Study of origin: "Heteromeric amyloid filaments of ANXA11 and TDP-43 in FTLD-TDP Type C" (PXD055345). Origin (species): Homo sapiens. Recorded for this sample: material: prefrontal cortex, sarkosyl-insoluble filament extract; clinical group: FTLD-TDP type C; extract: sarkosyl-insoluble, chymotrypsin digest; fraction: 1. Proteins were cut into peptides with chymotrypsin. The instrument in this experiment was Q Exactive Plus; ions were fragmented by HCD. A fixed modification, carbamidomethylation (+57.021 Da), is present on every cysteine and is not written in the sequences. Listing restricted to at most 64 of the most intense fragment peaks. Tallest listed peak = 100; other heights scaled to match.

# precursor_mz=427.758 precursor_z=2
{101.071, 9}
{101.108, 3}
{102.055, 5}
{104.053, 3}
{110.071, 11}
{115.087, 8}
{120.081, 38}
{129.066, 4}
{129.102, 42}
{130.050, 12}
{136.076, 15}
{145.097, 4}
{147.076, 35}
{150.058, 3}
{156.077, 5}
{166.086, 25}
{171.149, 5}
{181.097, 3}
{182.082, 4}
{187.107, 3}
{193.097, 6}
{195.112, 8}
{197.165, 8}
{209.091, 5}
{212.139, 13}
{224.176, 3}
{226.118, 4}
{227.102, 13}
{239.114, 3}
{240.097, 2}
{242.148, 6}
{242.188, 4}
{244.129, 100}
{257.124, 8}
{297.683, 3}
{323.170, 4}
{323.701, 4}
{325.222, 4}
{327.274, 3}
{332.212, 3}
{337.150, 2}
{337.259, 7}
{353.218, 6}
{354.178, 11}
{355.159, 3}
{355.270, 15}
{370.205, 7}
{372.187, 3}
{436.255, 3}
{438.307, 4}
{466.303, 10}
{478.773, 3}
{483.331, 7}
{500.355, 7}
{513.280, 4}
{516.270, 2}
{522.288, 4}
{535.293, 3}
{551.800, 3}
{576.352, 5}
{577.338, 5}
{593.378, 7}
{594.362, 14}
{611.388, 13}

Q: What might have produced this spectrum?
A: KLIQQPQ
Match probability: 95%

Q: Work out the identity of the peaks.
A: 244.129 y2+, 147.076 y1+, 355.270 b3+, 594.362 b5-NH3+, 227.102 y2-NH3+, 611.388 b5+, 130.050 y1-NH3+, 354.178 y3-H2O+, 466.303 b4-NH3+, 101.071 immonium Q, 257.124 QQ internal, 483.331 b4+, 337.259 b3-H2O+, 593.378 b5-H2O+, 370.205 IQQ internal, 242.148 IQ internal, 242.188 b2+, 226.118 y2-H2O+, 129.066 y1-H2O+, 224.176 b2-H2O+, 327.274 a3+, 355.159 y3-NH3+, 101.108 a1+, 297.683 b5-NH3++, 372.187 y3+

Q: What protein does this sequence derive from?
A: 4-aminobutyrate aminotransferase, mitochondrial (ABAT, P80404), residues 114 to 120.